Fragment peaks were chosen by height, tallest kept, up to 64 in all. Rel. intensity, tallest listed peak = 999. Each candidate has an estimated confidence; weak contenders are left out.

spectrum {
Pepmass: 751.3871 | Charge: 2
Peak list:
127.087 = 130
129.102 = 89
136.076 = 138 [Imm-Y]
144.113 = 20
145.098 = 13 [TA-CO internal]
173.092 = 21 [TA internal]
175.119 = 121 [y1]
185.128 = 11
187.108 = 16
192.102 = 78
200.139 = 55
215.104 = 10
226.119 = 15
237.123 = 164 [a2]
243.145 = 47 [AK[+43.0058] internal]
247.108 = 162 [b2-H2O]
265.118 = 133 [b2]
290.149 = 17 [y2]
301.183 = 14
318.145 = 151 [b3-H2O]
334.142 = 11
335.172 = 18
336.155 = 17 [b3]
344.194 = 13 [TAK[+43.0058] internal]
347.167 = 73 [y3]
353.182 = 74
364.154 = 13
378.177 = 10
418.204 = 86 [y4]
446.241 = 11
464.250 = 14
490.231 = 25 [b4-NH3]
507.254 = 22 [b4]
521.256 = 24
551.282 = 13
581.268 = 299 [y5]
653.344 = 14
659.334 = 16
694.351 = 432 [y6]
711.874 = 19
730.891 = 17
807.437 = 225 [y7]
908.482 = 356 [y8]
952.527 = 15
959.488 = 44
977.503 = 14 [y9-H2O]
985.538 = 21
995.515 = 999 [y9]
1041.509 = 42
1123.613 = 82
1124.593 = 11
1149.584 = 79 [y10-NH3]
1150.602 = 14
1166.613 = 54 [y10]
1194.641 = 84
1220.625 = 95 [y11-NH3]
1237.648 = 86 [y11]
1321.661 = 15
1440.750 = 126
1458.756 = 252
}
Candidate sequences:
- YTAK[+43.0058]STIIYAGDR - 0.90
Modified residues: carbamylation on K4
Molecular formula: C66H104N18O22
Monoisotopic mass: 1500.7573 Da
Mass error: +1.6 ppm
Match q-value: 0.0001
Order not fixed by the main ion series: Y1-T2

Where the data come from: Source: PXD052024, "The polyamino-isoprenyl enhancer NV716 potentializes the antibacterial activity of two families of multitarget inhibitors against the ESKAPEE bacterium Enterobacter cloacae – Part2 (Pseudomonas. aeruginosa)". The biological material was derived from Pseudomonas aeruginosa BWHPSA046. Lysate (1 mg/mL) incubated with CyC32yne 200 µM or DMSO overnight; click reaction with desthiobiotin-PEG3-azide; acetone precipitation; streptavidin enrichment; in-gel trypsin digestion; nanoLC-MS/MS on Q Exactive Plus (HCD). Sample conditions: strain: PAO1; material: total cell lysate; extract: streptavidin enrichment of desthiobiotin-clicked proteins. The digestion used trypsin. Data were collected on Q Exactive Plus. The software merged each recognised isotope cluster into one peak at charge 1.